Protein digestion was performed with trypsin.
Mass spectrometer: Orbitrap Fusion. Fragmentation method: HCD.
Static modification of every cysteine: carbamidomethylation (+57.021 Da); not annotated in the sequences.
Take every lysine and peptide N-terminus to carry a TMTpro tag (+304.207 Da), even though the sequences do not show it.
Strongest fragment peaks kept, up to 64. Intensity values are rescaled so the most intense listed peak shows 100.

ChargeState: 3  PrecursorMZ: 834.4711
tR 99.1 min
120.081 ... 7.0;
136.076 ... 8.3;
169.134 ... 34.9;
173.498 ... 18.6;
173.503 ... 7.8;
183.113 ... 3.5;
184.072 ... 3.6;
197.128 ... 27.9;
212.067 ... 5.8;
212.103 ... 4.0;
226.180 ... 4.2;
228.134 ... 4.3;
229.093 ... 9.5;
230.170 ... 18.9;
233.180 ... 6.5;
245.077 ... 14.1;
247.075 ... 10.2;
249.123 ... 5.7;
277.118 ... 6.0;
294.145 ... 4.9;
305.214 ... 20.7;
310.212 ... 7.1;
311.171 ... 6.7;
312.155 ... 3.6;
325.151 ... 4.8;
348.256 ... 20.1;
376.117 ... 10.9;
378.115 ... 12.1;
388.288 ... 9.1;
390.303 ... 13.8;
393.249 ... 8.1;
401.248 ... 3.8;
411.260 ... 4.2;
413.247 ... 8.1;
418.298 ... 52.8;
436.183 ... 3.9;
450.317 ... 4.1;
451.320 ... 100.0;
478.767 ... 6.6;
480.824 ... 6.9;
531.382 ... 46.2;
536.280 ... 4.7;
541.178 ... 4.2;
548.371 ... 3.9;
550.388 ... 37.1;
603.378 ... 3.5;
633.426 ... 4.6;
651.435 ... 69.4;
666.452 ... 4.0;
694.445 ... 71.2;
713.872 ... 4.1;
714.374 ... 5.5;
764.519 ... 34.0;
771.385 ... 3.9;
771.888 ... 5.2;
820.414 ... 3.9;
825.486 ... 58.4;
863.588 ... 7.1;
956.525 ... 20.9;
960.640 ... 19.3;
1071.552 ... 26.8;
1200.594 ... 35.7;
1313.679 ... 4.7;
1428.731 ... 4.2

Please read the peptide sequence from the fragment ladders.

The precursor has m/z 834.4711 and charge 3+, which gives a neutral mass of 2500.391 Da.

The y series is read from the C-terminus and starts from water plus a proton (19.018):
y1 451.320: +432.302 = K(+304.21)
y2 550.388: +99.068 = V
y3 651.435: +101.047 = T
y4 764.519: +113.084 = L/I
y5 863.588: +99.069 = V
y6 960.640: +97.052 = P
What is left from the last y ion to MH+: 1540.76 = residues left unassigned

The b ions, taken from the N-terminus, build up from a proton (1.007):
b1 418.298: +417.291 = L/I with the terminal +304.21
b2 531.382: +113.084 = L/I
b3 694.445: +163.063 = Y
b4 825.486: +131.041 = M
b5 956.525: +131.039 = M
b6 1071.552: +115.027 = D
b7 1200.594: +129.042 = E
b8 1313.679: +113.085 = L/I

Across the two ladders, b 1313.679 to the complement of y 960.640: 228.09 = tentatively M + P, or N + N, order unknown

Partial sequence: LLYMMDEL[228.09]PVLTVK. I and L are not distinguished.

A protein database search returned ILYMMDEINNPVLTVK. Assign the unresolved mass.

The gap of 228.09 is NN, calculated 228.086.
Its calculated mass is 2500.393 Da, and the precursor gives 2500.391.

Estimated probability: 0.99
Peak identities: 136.076 -> immonium Y | 169.134 -> PV-CO internal | 197.128 -> PV internal | 212.103 -> NP internal | 228.134 -> IN internal | 229.093 -> NN internal | 245.077 -> DE internal | 247.075 -> MD internal | 305.214 -> whole tag | 310.212 -> PVL internal | 311.171 -> NPV internal | 376.117 -> MDE internal | 378.115 -> MMD internal | 390.303 -> a1 | 411.260 -> PVLT internal | 418.298 -> b1 | 451.320 -> y1 | 480.824 -> y6²⁺ | 531.382 -> b2 | 541.178 -> YMMD internal | 550.388 -> y2 | 633.426 -> y3-H2O | 651.435 -> y3 | 666.452 -> a3 | 694.445 -> b3 | 764.519 -> y4 | 825.486 -> b4 | 863.588 -> y5 | 956.525 -> b5 | 960.640 -> y6 | 1071.552 -> b6 | 1200.594 -> b7 | 1313.679 -> b8